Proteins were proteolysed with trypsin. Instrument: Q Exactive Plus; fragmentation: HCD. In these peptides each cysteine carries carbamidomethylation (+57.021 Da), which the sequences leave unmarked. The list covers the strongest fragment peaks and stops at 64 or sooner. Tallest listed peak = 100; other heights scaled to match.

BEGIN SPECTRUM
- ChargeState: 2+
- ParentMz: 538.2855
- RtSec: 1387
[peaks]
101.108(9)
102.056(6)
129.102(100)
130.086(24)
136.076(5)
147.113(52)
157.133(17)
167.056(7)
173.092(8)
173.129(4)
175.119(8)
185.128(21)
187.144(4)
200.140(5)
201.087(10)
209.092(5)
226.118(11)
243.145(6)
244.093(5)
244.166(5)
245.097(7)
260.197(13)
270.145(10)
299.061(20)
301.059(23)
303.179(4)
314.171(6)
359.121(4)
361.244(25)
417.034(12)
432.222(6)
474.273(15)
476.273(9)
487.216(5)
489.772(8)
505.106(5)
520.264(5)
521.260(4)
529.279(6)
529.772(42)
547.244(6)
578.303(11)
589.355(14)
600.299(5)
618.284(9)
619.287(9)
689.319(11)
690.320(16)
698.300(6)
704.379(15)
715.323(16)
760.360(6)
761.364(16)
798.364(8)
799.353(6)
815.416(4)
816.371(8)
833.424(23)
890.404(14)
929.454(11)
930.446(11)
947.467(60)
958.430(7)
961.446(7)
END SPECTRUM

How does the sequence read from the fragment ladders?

Precursor m/z = 538.2855, charge = 2+, neutral mass = 1074.556 Da.

y ladder (C-terminus first), start = water + proton (19.018):
y1 147.113: +128.095 = K
y2 260.197: +113.084 = L/I
y3 361.244: +101.047 = T
y4 476.273: +115.029 = D
y5 589.355: +113.082 = L/I
y6 704.379: +115.024 = D
y7 833.424: +129.045 = E
y8 947.467: +114.043 = N
Subtracting the last y ion from MH+: 128.10 = K

b ladder from the N-terminus, baseline proton = 1.007:
b2 243.145: +242.138 = a gap that may be E + L/I, or K + N (this step gives no order)
b4 487.216: +244.071 = a gap that may be D + E, or M(+15.99) + P (this step gives no order)
b5 600.299: +113.083 = L/I
b6 715.323: +115.024 = D
b7 816.371: +101.048 = T
b8 929.454: +113.083 = L/I
Final b -> MH+ less water: 128.10 = K

Result: KNEDLDTLK, 1074.556 Da (calculated). Caveat: nothing in these steps tells L from I.

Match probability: 0.99
Fragment assignments:
147.113 → y1
260.197 → y2
361.244 → y3
476.273 → y4
589.355 → y5
704.379 → y6
833.424 → y7
947.467 → y8
243.145 → b2
487.216 → b4
600.299 → b5
715.323 → b6
816.371 → b7
929.454 → b8
129.102 → y1-H2O
130.086 → y1-NH3
815.416 → y7-H2O
930.446 → y8-NH3
226.118 → b2-NH3
698.300 → b6-NH3
798.364 → b7-H2O
799.353 → b7-NH3
101.108 → a1
529.279 → p-H2O(2+)
529.772 → p-NH3(2+)
244.093 → internal NE
359.121 → internal NED
102.056 → imm E